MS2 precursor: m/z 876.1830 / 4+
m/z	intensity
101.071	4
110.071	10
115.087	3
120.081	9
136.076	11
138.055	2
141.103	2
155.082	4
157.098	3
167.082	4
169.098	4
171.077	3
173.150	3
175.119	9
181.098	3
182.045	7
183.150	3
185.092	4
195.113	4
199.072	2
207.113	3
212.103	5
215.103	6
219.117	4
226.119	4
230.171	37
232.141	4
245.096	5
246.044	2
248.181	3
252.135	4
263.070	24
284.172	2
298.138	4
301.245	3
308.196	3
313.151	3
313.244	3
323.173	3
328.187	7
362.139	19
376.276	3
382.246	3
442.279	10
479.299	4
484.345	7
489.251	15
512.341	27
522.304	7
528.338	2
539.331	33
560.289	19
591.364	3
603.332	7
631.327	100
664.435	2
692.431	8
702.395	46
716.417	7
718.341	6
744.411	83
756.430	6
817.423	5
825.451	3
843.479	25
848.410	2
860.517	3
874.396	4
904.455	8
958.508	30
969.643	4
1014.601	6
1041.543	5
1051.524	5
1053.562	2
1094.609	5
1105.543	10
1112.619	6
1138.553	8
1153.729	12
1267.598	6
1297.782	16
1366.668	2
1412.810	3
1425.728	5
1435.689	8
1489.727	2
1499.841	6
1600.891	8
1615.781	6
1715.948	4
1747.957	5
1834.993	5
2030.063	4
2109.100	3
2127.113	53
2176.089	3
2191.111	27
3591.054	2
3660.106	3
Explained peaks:
- Imm-Q, 101.071
- Imm-F, 120.081
- y1, 175.119
- tag ion, 230.171
- b6-NH3, 874.396
- y7, 969.643
- y9, 1153.729
- y11, 1297.782
- y12, 1412.810
- y13, 1499.841
- y14, 1600.891
- y15, 1747.957
- y16, 1834.993
Matches: {"(tmt)-MQNNSSPSIS(ph)PNTSFTSDGSPSPLGGIK(tmt)R": "toss-up", "(tmt)-MQNNSS(ph)PSISPNTSFTSDGSPSPLGGIK(tmt)R": "long shot", "(tmt)-MQNNSSPS(ph)ISPNTSFTSDGSPSPLGGIK(tmt)R": "long shot", "(tmt)-MQNNS(ph)SPSISPNTSFTSDGSPSPLGGIK(tmt)R": "long shot"}
Positional isomers that this scan does not fully resolve.
From protein: 5'-3' exoribonuclease 2 (XRN2, Q9H0D6)
Position in protein: 466-494
Organism: Homo sapiens
Neutral mass: 3500.703 Da

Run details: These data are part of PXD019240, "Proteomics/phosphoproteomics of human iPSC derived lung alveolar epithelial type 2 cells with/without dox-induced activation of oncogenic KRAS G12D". Sample organism: Homo sapiens. Experimental condition: strain: iPSC line with NKX2-1 GFP and SFTPC tdTomato reporters; material: iPSC-derived alveolar epithelial type 2 cells; genotype: doxycycline-inducible KRAS G12D in AAVS1; extract: phosphopeptide enrichment; tmt mix: doxycycline vs vehicle. The protease here was trypsin. MS instrument: Q Exactive HF-X. Fragment m/z values are singly charged equivalents where a charge could be assigned, and as recorded otherwise.